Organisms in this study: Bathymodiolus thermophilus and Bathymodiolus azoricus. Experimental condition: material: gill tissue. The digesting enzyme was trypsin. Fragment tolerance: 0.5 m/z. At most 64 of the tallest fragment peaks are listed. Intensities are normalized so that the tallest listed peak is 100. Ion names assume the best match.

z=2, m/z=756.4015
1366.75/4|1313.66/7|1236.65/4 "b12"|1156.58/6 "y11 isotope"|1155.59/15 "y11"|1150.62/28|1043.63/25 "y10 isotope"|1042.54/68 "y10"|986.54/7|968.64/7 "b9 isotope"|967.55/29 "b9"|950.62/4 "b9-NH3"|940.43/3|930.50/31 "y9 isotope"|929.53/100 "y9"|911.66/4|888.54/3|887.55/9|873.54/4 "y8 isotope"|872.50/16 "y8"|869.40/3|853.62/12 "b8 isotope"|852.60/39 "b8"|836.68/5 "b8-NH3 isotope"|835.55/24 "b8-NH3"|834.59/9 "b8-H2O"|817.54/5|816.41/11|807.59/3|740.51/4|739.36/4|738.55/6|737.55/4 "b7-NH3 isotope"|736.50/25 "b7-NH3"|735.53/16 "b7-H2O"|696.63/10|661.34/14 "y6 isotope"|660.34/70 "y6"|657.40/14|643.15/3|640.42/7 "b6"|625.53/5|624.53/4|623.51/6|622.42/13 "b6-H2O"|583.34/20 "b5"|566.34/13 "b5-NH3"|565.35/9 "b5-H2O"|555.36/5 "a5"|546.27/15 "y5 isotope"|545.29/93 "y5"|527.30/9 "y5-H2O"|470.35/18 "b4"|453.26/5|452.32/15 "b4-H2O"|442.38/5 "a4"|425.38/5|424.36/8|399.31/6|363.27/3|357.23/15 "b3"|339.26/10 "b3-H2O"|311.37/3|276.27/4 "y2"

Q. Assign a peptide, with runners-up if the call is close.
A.
1. ENLILGLVDPGDEK [99%]

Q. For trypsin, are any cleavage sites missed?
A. It has none.